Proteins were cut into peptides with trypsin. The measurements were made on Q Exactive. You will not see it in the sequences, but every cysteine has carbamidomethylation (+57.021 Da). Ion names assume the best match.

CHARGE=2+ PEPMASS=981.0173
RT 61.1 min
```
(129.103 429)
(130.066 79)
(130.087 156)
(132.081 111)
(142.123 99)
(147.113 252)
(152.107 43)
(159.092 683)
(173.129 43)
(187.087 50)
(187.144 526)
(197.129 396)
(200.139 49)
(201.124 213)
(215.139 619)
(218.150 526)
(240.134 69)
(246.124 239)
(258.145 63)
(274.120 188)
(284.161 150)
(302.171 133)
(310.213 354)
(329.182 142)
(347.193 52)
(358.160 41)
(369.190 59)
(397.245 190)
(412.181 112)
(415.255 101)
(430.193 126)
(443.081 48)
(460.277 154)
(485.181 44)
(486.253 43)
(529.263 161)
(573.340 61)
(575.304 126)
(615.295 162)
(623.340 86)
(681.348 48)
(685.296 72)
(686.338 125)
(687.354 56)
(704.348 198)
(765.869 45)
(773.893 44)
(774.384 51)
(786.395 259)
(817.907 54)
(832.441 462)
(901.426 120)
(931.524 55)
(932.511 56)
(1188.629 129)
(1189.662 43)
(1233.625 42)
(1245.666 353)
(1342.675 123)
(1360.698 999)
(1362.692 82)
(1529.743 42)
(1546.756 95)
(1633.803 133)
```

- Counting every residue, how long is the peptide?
  18 amino acid residues.

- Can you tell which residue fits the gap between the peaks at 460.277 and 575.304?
  That is a gap of 115.027, so it matches aspartate (D) (residue mass 115.027).

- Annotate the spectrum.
  * 129.10 = y1-H2O
* 130.09 = y1-NH3
* 147.11 = y1
* 159.09 = imm W
* 187.14 = a2
* 197.13 = b2-H2O
* 200.14 = y2-H2O
* 201.12 = y2-NH3
* 215.14 = b2
* 218.15 = y2
* 240.13 = internal-KE-H2O
* 246.12 = internal-SW-CO
* 258.15 = internal-KE
* 274.12 = internal-SW
* 284.16 = internal-TLS-H2O
* 302.17 = internal-TLS
* 310.21 = b3-H2O
* 329.18 = y3-H2O
* 347.19 = y3
* 358.16 = internal-EDL
* 397.25 = b4-H2O
* 415.26 = b4
* 460.28 = y4
* 575.30 = y5
* 623.34 = y12(2+)
* 686.34 = y6-H2O
* 704.35 = y6
* 773.89 = y14(2+)
* 832.44 = y7
* 1245.67 = y12
* 1342.68 = y13-H2O
* 1360.70 = y13
* 1529.74 = y14-NH3
* 1633.80 = y15

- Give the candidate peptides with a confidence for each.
  LTLSWN[+0.9840]GGSLVKEDLEAK
Est. probability: 0.99

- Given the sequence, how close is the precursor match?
  Taking 981.0149 as the calculated m/z, the error equals +2.4 ppm.

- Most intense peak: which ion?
  What appears at m/z 1360.698 is y13, namely the last 13 residues (NGGSLVKEDLEAK), charge 1+.

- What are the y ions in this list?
  y1, y2, y3, y4, y5, y6, y7, y12, y13, y14 and y15.

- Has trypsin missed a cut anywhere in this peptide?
  n = 1; after K12.